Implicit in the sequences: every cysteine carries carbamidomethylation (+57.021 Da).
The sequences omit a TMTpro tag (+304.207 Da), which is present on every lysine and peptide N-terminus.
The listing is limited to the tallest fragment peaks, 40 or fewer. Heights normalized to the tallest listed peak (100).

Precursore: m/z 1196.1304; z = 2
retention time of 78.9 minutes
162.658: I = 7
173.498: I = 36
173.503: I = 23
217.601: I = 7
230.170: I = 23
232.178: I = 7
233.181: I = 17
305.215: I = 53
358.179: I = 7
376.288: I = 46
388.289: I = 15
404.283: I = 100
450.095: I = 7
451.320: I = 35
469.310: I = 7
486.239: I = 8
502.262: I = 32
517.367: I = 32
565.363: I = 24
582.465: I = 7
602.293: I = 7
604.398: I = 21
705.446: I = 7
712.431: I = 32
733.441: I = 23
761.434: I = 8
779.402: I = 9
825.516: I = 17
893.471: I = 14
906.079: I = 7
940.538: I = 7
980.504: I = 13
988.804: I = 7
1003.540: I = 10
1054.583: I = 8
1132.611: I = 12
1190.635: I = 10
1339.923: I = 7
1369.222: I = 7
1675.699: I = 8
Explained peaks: cleaved tag 305.215; internal PLM(ox) 358.179; a1+ 376.288; b1+ 404.283; y1+ 451.320; b2+ 517.367; y2+ 565.363; b3+ 604.398; a4+ 705.446; y3+ 712.431; b4+ 733.441; y4+ 825.516; b5+ 893.471; y5+ 940.538; b6+ 980.504; y6+ 1054.583; b8+ 1190.635
Possible identities:
#1 VLSECSPLM(ox)NDIFNK	99%
Modified residues: oxidation on M9
Chemical formula: C92[13C]14H173N21[15N]4O32S2
Precursor mass error: -0.4 ppm
Matched intensity: 62%
Bonds covered: 13 of 14
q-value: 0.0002
Species: Rattus norvegicus
Precursor neutral mass: 2390.246 Da

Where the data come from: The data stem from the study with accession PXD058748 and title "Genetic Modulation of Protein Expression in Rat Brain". Derived from Rattus norvegicus. Conditions of this sample: material: whole brain. The protein sample was treated with trypsin for digestion. Data were collected with HCD fragmentation on Orbitrap Fusion.